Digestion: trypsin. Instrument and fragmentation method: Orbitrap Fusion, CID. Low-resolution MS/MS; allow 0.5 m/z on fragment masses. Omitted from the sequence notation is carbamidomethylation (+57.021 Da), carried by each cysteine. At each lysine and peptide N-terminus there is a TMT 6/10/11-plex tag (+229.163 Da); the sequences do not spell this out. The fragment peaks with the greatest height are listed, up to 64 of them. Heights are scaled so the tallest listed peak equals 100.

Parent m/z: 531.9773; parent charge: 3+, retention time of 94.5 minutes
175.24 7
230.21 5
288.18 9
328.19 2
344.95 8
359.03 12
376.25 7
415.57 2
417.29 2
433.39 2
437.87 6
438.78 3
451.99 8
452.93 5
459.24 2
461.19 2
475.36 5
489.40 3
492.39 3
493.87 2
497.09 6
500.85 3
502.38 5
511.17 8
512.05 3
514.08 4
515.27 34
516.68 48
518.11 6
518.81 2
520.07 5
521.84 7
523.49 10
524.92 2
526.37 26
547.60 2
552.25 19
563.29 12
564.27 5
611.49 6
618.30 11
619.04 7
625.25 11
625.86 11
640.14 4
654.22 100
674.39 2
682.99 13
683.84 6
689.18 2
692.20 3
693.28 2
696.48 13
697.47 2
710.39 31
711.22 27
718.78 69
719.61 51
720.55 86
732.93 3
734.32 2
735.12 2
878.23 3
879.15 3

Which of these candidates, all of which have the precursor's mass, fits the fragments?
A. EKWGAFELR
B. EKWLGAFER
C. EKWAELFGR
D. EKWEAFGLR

Candidate D.

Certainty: 0.99
Fragment annotation: y1 (175.24), y2 (288.18), y3-NH3 (328.19), b1 or b2²⁺ (359.03), y4 (492.39), b4²⁺ (516.68), prec-H2O³⁺ (526.37), b5²⁺ (552.25), y5 (563.29), y5+i (564.27), y8²⁺ (618.30), b6²⁺ (625.25), b7²⁺ (654.22), y6 (692.20), b8²⁺ (710.39)